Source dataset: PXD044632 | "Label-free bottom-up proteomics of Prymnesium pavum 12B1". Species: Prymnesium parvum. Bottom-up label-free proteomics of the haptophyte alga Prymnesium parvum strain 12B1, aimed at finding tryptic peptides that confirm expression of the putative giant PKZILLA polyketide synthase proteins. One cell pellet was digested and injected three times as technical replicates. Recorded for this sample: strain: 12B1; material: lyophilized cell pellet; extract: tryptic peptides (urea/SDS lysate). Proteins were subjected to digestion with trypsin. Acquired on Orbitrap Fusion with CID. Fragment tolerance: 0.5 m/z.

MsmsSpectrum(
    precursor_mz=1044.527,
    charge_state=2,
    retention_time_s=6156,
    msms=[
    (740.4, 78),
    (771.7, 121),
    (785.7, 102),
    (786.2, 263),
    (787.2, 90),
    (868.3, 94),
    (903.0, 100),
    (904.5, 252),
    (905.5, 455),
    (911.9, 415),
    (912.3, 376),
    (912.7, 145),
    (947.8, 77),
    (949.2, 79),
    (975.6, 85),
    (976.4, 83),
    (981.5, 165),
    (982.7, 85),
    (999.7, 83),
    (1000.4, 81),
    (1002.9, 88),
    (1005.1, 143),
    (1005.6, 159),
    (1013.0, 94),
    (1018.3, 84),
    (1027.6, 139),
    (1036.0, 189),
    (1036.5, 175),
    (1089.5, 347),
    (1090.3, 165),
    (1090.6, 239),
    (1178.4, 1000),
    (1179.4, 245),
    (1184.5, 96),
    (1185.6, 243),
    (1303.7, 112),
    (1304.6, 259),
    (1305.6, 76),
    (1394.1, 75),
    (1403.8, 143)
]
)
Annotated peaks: 904.5 -> y(7); 975.6 -> y(8) +A; 1089.5 -> y(9) +N; 1303.7 -> y(11) +TI; 785.7 -> b(8); 999.7 -> b(10) +TI; 1185.6 -> y(10)-NH3; 981.5 -> b(10)-H2O; 1184.5 -> b(12) or y(10)-H2O
Best candidate: LSTALEAVTINAPDWETTR
Assignment confidence: 60%
Observed mass: 2087.039 Da